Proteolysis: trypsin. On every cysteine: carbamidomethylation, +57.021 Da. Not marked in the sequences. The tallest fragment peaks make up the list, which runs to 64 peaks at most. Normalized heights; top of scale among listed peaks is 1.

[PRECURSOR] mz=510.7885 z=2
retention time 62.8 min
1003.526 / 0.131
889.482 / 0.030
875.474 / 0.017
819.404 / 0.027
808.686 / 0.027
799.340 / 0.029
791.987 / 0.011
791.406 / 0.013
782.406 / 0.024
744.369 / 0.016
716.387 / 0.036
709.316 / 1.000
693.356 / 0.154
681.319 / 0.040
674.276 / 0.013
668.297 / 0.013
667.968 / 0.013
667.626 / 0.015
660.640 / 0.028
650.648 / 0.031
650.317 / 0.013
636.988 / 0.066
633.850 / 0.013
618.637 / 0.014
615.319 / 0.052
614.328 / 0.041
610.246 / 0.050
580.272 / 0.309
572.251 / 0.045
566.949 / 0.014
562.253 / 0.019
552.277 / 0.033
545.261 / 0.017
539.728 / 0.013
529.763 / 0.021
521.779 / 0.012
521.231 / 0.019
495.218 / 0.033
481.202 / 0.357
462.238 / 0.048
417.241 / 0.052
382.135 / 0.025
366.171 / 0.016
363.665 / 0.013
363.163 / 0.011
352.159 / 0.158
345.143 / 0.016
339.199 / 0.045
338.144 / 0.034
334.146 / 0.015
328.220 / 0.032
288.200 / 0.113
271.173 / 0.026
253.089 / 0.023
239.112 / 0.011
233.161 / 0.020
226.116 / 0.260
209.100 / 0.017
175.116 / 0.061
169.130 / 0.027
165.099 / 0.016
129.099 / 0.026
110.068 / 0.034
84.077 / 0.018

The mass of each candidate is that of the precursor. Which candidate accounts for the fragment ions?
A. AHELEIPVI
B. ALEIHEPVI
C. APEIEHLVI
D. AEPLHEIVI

Option A: AHELEIPVI. b and y ion matches: 7 for A, 3 for B, 1 for C and 1 for D.

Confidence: probable
Fragment assignments:
209.100: b2
226.116: b4++
328.220: y3
338.144: b3
552.277: a5
562.253: b5-H2O
580.272: b5
693.356: b6
889.482: b8